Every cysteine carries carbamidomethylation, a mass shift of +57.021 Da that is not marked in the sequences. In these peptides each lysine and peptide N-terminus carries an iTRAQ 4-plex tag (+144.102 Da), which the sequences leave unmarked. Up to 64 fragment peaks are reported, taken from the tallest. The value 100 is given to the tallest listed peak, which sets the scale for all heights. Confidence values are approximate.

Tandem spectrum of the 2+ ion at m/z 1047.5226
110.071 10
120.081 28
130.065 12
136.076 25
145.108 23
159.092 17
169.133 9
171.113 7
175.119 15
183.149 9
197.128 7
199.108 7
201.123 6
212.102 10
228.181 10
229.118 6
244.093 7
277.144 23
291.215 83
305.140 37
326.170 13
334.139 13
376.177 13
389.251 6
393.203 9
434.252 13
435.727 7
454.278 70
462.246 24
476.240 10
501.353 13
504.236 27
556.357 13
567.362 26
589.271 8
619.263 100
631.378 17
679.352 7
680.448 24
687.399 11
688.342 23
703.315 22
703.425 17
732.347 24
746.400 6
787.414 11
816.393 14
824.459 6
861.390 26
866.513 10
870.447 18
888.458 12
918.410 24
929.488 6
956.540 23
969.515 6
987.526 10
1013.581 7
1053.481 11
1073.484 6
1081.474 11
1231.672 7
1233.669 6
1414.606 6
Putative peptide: CAQDLEGYFADLLYK
Confidence: 99%
Alternative assignments: none close
PTMs: only the fixed ones
Calculated monoisotopic mass: 2093.0383 Da
Bond coverage: 13 of 14
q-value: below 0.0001
Organism: Mus musculus
Residues whose order the peaks leave open: A10-D11
Assignments: [(291.215, "y(1)"), (454.278, "y(2)"), (567.362, "y(3)"), (680.448, "y(4)"), (866.513, "y(6)"), (1013.581, "y(7)"), (1233.669, "y(9)"), (305.140, "b(1)"), (376.177, "b(2)"), (504.236, "b(3)"), (619.263, "b(4)"), (732.347, "b(5)"), (861.390, "b(6)"), (918.410, "b(7)"), (1081.474, "b(8)"), (1414.606, "b(11)"), (277.144, "a(1)"), (476.240, "a(3)"), (1053.481, "a(8)"), (201.123, "internal DL-CO"), (229.118, "internal DL"), (244.093, "internal QD"), (334.139, "internal FAD"), (120.081, "immonium F"), (136.076, "immonium Y"), (145.108, "tag ion")]

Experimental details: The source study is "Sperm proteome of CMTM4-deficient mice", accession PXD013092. Sampled organism(s): Mus musculus. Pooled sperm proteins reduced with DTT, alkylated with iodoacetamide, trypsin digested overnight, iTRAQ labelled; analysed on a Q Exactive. Sample details: material: sperm; itraq mix: Cmtm4 knockout and wild type. The proteins had been digested by trypsin. The instrument used was Q Exactive.